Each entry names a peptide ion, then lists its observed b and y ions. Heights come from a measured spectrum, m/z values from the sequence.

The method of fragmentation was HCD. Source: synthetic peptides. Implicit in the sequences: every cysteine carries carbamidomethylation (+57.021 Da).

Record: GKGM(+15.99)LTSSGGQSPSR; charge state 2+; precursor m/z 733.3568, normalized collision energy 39
175.12	15 = y1+
186.12	29 = b2+
243.15	8 = b3+
359.20	21 = y3+
390.18	7 = b4+
446.24	17 = y4+
574.29	6 = y5+
631.32	14 = y6+
688.34	28 = y7+
775.37	37 = y8+
862.40	85 = y9+
963.45	100 = y10+
1076.53	50 = y11+

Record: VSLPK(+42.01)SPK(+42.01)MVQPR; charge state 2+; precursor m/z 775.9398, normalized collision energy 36
175.12	3 = y1+
187.11	9 = b2+
272.17	17 = y2+
400.23	10 = y3+
449.25	15 = y7++
499.30	7 = y4+
626.35	30 = y10++
630.34	11 = y5+
800.44	7 = y6+
897.50	84 = y7+
984.53	100 = y8+
1154.64	19 = y9+
1251.69	65 = y10+

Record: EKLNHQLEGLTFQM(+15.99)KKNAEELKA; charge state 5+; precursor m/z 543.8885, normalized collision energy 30
218.15	81 = y2+
258.14	12 = b2+
331.23	65 = y3+
371.23	15 = b3+
375.70	38 = b6++
387.70	4 = y7++
432.24	19 = b7++
435.90	12 = y11+++
451.75	15 = y8++
460.28	46 = y4+
484.92	38 = y12+++
496.76	15 = b8++
513.60	8 = b13+++
515.80	35 = y9++
518.60	54 = y13+++
525.27	62 = b9++
556.30	19 = y14+++
575.31	46 = y15+++
581.81	46 = b10++
589.32	100 = y5+
605.31	31 = b15+++
618.32	50 = y16+++
622.33	50 = b5+
632.34	50 = b11++
653.35	58 = y11++
656.02	27 = y17+++
660.36	27 = y6+
705.87	12 = b12++
726.88	65 = y12++
750.39	8 = b6+
774.40	15 = y7+
777.40	58 = y13++
862.46	35 = y15++
863.47	23 = b7+
902.49	15 = y8+
926.98	15 = y16++
1030.59	4 = y9+
1049.54	4 = b9+

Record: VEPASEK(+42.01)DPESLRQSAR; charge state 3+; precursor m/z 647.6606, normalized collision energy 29
175.12	2 = y1+
229.12	16 = b2+
409.24	3 = y7++
522.28	75 = y9++
579.80	10 = y10++
664.85	16 = y11++
729.37	10 = y12++
772.89	64 = y13++
808.41	31 = y14++
848.41	5 = b15++
856.93	100 = y15++
1043.56	7 = y9+

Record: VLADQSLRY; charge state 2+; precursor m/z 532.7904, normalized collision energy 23
182.08	3 = y1+
213.16	44 = b2+
284.20	8 = b3+
338.18	4 = y2+
399.22	5 = b4+
426.71	5 = y7++
442.25	9 = b8++
451.27	4 = y3+
483.26	10 = y8++
527.28	3 = b5+
538.30	10 = y4+
614.31	1 = b6+
666.36	9 = y5+
781.38	21 = y6+
852.42	100 = y7+
883.50	2 = b8+
965.51	10 = y8+

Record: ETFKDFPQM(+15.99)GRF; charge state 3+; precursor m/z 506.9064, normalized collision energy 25
166.09	6 = y1+
231.10	4 = b2+
263.63	5 = y4++
322.19	5 = y2+
327.66	3 = y5++
376.18	100 = y6++
379.21	38 = y3+
433.21	4 = b7++
449.72	5 = y7++
506.26	8 = b4+
526.24	88 = y4+
571.28	26 = y9++
644.81	53 = y10++
654.30	44 = y5+
695.33	14 = y11++
751.36	71 = y6+
768.36	10 = b6+
1013.45	6 = y8+

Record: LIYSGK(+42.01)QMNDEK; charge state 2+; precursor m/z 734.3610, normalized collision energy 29
147.11	5 = y1+
227.18	55 = b2+
276.16	11 = y2+
390.24	7 = b3+
391.18	7 = y3+
467.72	3 = y7++
477.27	3 = b4+
496.23	5 = y8++
505.23	16 = y4+
539.75	6 = y9++
621.28	38 = y10++
636.27	23 = y5+
677.82	3 = y11++
704.40	2 = b6+
764.32	23 = y6+
832.46	2 = b7+
934.43	12 = y7+
991.45	47 = y8+
1078.48	83 = y9+
1241.55	100 = y10+
1354.63	3 = y11+

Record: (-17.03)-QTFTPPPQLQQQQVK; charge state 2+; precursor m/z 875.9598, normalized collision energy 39
147.11	40 = y1+
213.09	8 = b2+
246.18	21 = y2+
360.16	15 = b3+
374.24	10 = y3+
436.25	23 = y7++
461.20	34 = b4+
502.30	9 = y4+
548.81	29 = y9++
597.34	100 = y10++
630.36	21 = y5+
645.86	11 = y11++
758.42	17 = y6+
820.44	18 = y14++
871.50	27 = y7+
999.56	10 = y8+
1096.61	60 = y9+
1193.66	55 = y10+
1290.72	20 = y11+

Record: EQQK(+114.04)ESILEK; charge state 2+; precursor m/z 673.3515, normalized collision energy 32
147.11	100 = y1+
258.11	38 = b2+
276.16	84 = y2+
389.24	63 = y3+
502.32	28 = y4+
589.36	79 = y5+
718.40	88 = y6+
960.54	56 = y7+
1088.59	54 = y8+

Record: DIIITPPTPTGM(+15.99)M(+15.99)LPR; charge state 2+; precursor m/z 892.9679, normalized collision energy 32
175.12	2 = y1+
229.12	47 = b2+
272.17	4 = y2+
342.20	72 = b3+
455.29	16 = b4+
467.73	7 = y8++
518.25	3 = y9++
556.33	13 = b5+
566.78	6 = y10++
615.30	100 = y11++
665.83	4 = y12++
736.35	1 = y6+
934.45	10 = y8+
1035.50	2 = y9+
1132.55	9 = y10+
1229.60	36 = y11+
1330.65	6 = y12+

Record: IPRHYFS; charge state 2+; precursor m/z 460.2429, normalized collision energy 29
106.05	5 = y1+
211.14	3 = b2+
252.66	8 = b4++
253.12	36 = y2+
334.19	59 = b5++
367.25	8 = b3+
403.70	100 = y6++
407.72	45 = b6++
416.18	2 = y3+
504.30	74 = b4+
553.24	4 = y4+
667.37	71 = b5+
709.34	12 = y5+
806.39	79 = y6+
814.44	3 = b6+

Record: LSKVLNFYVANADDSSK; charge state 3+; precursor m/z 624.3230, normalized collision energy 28
147.11	2 = y1+
201.12	3 = b2+
234.14	3 = y2+
321.18	9 = y3+
329.22	1 = b3+
368.66	1 = y7++
401.74	6 = b7++
404.18	3 = y8++
428.29	4 = b4+
436.20	10 = y4+
453.71	2 = y9++
483.28	5 = b8++
532.81	1 = b9++
535.24	1 = y10++
541.37	5 = b5+
551.23	15 = y5+
622.27	24 = y6+
655.41	9 = b6+
736.31	55 = y7+
802.48	41 = b7+
807.35	100 = y8+
835.92	3 = y15++
879.44	3 = y16++
906.42	57 = y9+
965.55	27 = b8+
1064.61	5 = b9+
1069.48	8 = y10+

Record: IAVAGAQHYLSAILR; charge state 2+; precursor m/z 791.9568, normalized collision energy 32
175.12	28 = y1+
185.13	78 = b2+
284.20	48 = b3+
288.20	11 = y2+
355.23	9 = b4+
401.29	8 = y3+
412.26	8 = b5+
472.32	10 = y4+
483.29	13 = b6+
486.78	21 = y8++
550.81	3 = y9++
559.36	31 = y5+
586.33	13 = y10++
611.35	8 = b7+
614.84	53 = y11++
650.36	100 = y12++
672.44	49 = y6+
699.90	83 = y13++
735.41	48 = y14++
748.41	16 = b8+
835.50	79 = y7+
911.47	15 = b9+
972.56	98 = y8+
1024.56	9 = b10+
1100.62	53 = y9+
1111.59	9 = b11+
1171.66	29 = y10+
1182.63	6 = b12+
1228.68	84 = y11+
1295.71	9 = b13+
1299.72	74 = y12+
1398.79	13 = y13+
1408.79	4 = b14+
1469.82	5 = y14+